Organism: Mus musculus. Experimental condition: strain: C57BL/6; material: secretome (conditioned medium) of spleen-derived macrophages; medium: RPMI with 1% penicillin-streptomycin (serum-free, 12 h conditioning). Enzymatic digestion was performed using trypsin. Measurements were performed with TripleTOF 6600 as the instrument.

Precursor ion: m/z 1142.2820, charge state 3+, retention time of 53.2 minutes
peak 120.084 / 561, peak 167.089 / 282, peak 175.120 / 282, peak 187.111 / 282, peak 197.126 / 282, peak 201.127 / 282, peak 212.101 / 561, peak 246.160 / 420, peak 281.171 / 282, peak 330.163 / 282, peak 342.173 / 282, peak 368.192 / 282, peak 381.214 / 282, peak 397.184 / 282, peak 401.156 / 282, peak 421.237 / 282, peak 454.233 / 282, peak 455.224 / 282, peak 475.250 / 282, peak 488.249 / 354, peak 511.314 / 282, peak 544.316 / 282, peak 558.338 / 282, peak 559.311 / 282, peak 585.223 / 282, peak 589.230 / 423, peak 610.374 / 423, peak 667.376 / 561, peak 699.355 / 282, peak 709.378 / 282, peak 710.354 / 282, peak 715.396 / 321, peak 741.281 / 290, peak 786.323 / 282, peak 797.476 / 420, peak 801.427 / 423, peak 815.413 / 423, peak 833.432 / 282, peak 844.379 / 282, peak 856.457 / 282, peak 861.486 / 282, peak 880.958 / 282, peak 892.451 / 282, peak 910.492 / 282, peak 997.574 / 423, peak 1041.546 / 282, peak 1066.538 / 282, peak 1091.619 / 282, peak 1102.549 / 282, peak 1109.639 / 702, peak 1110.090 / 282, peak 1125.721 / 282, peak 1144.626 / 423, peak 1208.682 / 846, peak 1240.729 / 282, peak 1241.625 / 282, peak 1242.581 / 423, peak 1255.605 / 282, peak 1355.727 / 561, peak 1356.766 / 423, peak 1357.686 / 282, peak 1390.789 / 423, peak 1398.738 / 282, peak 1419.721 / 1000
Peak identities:
175.120 → y(1) +R
833.432 → y(7)
1419.721 → y(12)
710.354 → y(12)^2
880.958 → y(16)^2
610.374 → b(5)
667.376 → b(6) +G
1109.639 → b(10)
1208.682 → b(11) +V
797.476 → b(15)^2
861.486 → b(17)^2 +AG
815.413 → y(7)-H2O
997.574 → y(9)-CH4SO
1144.626 → y(10)-CH4SO
1355.727 → y(12)-CH4SO
1091.619 → b(10)-H2O
1390.789 → b(13)-H2O
330.163 → VET internal
342.173 → GGLN internal
120.084 → immonium F
Possible identities:
1. VFHLLGVETLVVTNAAGGLNPNFEVGDIM(ox)LIR: 0.90
Mods: oxidation on M29; Molecular formula: C155H250N40O45S; Matched intensity: 40%; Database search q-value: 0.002; Measured neutral mass: 3423.824 Da; Order taken from the database: V1-L5, V7-L10, V12-A15, G18-N20, P21-V25, G26-I31